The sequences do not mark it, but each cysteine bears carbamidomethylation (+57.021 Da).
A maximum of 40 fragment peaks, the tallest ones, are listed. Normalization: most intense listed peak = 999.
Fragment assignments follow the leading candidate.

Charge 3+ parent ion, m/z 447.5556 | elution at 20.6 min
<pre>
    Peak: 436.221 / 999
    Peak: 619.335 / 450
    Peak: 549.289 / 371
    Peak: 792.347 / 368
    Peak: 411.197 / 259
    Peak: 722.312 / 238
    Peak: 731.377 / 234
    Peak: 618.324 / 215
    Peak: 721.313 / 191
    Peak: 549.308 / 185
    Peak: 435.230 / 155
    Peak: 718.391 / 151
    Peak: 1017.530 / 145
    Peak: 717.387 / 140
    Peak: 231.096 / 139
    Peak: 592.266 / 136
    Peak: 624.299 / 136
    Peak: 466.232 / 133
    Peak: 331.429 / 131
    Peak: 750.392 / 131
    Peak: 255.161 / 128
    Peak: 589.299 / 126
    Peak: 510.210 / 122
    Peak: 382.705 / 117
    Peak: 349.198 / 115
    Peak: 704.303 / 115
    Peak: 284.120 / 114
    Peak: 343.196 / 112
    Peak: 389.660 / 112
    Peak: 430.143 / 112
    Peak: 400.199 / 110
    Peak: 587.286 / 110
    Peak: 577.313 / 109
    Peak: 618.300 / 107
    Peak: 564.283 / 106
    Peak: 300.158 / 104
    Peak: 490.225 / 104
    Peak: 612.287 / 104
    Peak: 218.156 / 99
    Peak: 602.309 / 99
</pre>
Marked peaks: 436.221 y4, 549.308 y5, 592.266 b5, 721.313 b6, 731.377 y7-H2O, 792.347 b7
Interpretation: KGNYEEAISMAK
Estimated probability: 90%
PTMs: none
Molecular formula: C57H93N15O20S
Precursor error: +0.6 ppm
Share of listed intensity explained: 30%
Protein match: Outer membrane protein assembly factor BamD (comL, Q57C87)
Species: Brucella abortus
Precursor neutral mass: 1339.645 Da

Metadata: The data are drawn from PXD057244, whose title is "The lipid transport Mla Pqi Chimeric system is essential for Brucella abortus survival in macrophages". Sample from Brucella abortus. The sample: material: cell lysate; extract: Strep-tag affinity pull-down of MpcA (MagStrep XT beads). Protein cleavage by trypsin. Source instrument: timsTOF Pro.